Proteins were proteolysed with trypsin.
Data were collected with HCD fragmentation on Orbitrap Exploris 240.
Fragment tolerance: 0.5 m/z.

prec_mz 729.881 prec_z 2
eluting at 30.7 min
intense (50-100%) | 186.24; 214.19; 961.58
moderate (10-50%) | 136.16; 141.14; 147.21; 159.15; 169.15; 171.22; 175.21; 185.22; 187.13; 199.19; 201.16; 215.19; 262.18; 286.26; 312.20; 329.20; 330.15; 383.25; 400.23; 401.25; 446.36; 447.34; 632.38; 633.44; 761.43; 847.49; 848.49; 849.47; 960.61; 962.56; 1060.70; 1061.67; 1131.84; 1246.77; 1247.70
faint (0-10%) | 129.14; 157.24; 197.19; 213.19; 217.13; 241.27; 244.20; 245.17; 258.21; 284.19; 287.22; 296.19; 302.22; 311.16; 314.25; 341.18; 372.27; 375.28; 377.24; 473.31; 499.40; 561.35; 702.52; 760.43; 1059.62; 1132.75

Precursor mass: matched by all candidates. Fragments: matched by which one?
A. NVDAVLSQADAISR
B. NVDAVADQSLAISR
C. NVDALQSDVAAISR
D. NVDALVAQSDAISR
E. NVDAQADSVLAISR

Best fit: A

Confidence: 99%
Ions assigned: y1-H2O at 157.24 | y1 at 175.21 | a2 at 186.24 | b2-NH3 at 197.19 | b2 at 214.19 | y2-H2O at 244.20 | y2 at 262.18 | b3-H2O at 311.16 | b3-NH3 at 312.20 | b3 at 329.20 | a4 at 372.27 | y3 at 375.28 | b4-NH3 at 383.25 | b4 at 400.23 | y4 at 446.36 | b5 at 499.40 | y5 at 561.35 | y6 at 632.38 | y7 at 760.43 | y8 at 847.49 | y9 at 960.61 | y10 at 1059.62